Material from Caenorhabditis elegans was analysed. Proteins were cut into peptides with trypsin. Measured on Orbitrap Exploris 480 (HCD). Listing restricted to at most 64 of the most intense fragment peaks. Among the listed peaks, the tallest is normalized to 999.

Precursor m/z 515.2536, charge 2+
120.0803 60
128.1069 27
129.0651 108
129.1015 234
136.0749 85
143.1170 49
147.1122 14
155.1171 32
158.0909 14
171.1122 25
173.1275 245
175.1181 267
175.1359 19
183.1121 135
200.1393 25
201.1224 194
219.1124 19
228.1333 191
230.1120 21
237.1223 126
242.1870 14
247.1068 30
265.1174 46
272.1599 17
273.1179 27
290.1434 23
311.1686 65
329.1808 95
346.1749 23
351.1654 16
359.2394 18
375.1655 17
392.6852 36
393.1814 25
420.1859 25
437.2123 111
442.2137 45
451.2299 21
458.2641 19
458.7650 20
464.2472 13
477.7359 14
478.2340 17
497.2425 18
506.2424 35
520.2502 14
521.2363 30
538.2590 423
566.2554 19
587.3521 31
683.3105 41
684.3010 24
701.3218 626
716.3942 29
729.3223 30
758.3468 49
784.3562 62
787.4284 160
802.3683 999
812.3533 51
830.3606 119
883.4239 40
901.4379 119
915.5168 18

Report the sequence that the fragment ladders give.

From precursor m/z 515.2536 and charge 2+, the neutral mass comes to 1028.493 Da.

y series, C-terminal end first, starting from the mass of water plus a proton (19.018):
y1 175.1181: +156.1003 = R
y2 290.1434: +115.0253 = D
y3 437.2123: +147.0689 = F
y4 538.2590: +101.0467 = T
y5 701.3218: +163.0628 = Y
y6 802.3683: +101.0465 = T
y7 901.4379: +99.0696 = V
End of the y ladder to MH+: 128.06 = a gap (could be Q, or A + G, in either order)

Start at 1.007 (a proton) and follow the b series from the N-terminus:
b ion 129.0651: +128.0578 = a gap (could be Q, or A + G, in either order)
b ion 228.1333: +99.0682 = V
b ion 329.1808: +101.0475 = T

That gives <gap 128.0578>VTYTFDR; these steps do not settle the rest.

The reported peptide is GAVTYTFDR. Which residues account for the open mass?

128.0578: GA, 128.059 by calculation
Whole peptide: calculated 1028.493 Da, measured 1028.493.

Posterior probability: 0.99
Peak identities:
| m/z | ion |
|---|---|
| 120.0803 | imm(F) |
| 129.0651 | b2 |
| 136.0749 | imm(Y) |
| 143.1170 | AV-CO internal |
| 158.0909 | y1-NH3 |
| 171.1122 | AV internal |
| 173.1275 | VT-CO internal |
| 175.1181 | y1 |
| 183.1121 | VT-H2O internal |
| 200.1393 | a3 |
| 201.1224 | VT internal |
| 228.1333 | b3 |
| 237.1223 | TY-CO internal |
| 247.1068 | TY-H2O internal |
| 265.1174 | TY internal |
| 272.1599 | AVT internal |
| 273.1179 | y2-NH3 |
| 290.1434 | y2 |
| 311.1686 | b4-H2O |
| 329.1808 | b4 |
| 351.1654 | y5++ |
| 392.6852 | y6-H2O++ |
| 420.1859 | y3-NH3 |
| 437.2123 | y3 |
| 442.2137 | y7-H2O++ |
| 477.7359 | y8-H2O++ |
| 478.2340 | y8-H2O++ iso1 |
| 506.2424 | precursor-H2O++ |
| 520.2502 | y4-H2O |
| 521.2363 | y4-NH3 |
| 538.2590 | y4 |
| 683.3105 | y5-H2O |
| 684.3010 | y5-NH3 |
| 701.3218 | y5 |
| 784.3562 | y6-H2O |
| 802.3683 | y6 |
| 883.4239 | y7-H2O |
| 901.4379 | y7 |